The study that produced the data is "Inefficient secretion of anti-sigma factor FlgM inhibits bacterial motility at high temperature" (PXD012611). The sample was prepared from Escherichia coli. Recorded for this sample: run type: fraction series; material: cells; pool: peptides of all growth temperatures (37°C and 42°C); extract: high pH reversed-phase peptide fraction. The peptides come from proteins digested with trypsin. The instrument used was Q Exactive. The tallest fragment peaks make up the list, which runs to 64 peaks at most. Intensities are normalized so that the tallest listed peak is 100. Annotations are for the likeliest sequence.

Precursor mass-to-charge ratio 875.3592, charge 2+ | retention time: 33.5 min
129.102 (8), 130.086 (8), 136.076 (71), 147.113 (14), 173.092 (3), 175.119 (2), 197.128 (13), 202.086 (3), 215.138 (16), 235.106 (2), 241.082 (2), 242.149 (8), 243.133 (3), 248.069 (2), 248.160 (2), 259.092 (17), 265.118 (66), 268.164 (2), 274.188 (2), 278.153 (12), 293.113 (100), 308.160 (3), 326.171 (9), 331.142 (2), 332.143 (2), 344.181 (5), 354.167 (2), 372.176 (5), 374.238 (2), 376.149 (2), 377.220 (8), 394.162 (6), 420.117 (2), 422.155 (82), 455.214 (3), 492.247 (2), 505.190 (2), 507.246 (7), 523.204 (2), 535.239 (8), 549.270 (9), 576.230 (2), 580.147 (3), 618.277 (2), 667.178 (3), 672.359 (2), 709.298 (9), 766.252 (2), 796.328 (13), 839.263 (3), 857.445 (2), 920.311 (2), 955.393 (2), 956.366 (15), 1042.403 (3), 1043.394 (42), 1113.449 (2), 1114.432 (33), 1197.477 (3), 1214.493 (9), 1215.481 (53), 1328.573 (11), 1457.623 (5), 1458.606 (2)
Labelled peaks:
m/z 147.11: y1 +K
m/z 278.15: y2 +M
m/z 377.22: y3 +V
m/z 492.25: y4 +N[Deamidated]
m/z 549.27: y5 +G
m/z 709.30: y6 +C[Carbamidomethyl]
m/z 796.33: y7 +S
m/z 956.37: y8 +C[Carbamidomethyl]
m/z 1043.39: y9 +S
m/z 1114.43: y10 +A
m/z 1215.48: y11 +T
m/z 1328.57: y12 +I
m/z 293.11: b2 +YE
m/z 422.16: b3 +E
m/z 535.24: b4 +I
m/z 129.10: y1-H2O
m/z 130.09: y1-NH3
m/z 1197.48: y11-H2O
m/z 618.28: b5-H2O
m/z 265.12: a2
m/z 394.16: a3
m/z 507.25: a4
m/z 173.09: TA internal
m/z 197.13: IT-H2O internal
m/z 215.14: IT internal
m/z 241.08: EE-H2O internal
m/z 243.13: EI internal
m/z 248.07: SC[Carbamidomethyl] internal
m/z 259.09: EE internal
m/z 326.17: EIT-H2O internal
m/z 344.18: EIT internal
m/z 354.17: EEI-H2O internal
m/z 372.18: EEI internal
m/z 420.12: SC[Carbamidomethyl]GN[Deamidated] internal
m/z 136.08: immonium Y
Top hit: YEEITASC[Carbamidomethyl]SC[Carbamidomethyl]GN[Deamidated]VMK, 0.99
Calculated monoisotopic mass: 1748.7056 Da
Precursor mass error: -1.0 ppm
Intensity explained: 89%
Backbone bonds with an ion: 13 of 14
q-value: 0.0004
Protein match: Large ribosomal subunit protein bL31 (rpmE, P0A7N0)
Location: 9-23
Taxon: Escherichia coli
Precursor neutral mass: 1748.704 Da